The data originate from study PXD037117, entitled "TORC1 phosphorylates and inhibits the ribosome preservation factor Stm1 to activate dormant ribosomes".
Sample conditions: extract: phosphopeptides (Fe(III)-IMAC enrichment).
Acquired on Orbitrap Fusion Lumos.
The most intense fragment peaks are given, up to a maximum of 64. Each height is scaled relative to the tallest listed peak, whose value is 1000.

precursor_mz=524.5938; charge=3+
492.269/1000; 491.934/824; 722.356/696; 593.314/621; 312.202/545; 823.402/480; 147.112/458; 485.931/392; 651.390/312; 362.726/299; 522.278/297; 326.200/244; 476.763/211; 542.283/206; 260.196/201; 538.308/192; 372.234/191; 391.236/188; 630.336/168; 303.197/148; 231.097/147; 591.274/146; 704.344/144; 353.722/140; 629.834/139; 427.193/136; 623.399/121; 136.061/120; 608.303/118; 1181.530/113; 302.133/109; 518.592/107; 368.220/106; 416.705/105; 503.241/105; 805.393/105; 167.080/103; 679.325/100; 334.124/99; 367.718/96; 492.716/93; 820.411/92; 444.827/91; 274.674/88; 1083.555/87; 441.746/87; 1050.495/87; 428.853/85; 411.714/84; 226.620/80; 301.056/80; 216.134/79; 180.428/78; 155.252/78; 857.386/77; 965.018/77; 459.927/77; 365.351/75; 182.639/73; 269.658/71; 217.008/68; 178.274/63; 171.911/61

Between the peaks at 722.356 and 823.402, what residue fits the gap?
The spacing of 101.046 matches threonine (T), whose residue mass is 101.048.

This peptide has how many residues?
13 residues long.

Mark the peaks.
147.112 y1 +K | 260.196 y2 +L | 391.236 y3 +M | 522.278 y4 +M | 593.314 y5 +A | 722.356 y6 +E | 823.402 y7 +T | 216.134 b2 +SK | 372.234 b3 +R | 1050.495 b9 | 1181.530 b10 +M | 591.274 b10(2+) | 704.344 y6-18 | 805.393 y7-18 | 629.834 y11-98(2+) | 538.308 b5-98 | 269.658 b5-98(2+) | 651.390 b6-98 | 326.200 b6-98(2+) | 416.705 b7-18(2+) | 476.763 b9-98(2+) | 1083.555 b10-98 | 542.283 b10-98(2+) | 491.934 precursor-98(3+) | 518.592 precursor-18(3+) | 231.097 internal TE | 302.133 internal TEA | 334.124 internal AMM | 492.269 precursor-98(3+) M+1 | 630.336 y11-98(2+) M+1

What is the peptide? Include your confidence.
1. SKRPS(ph)ITEAMMLK 98%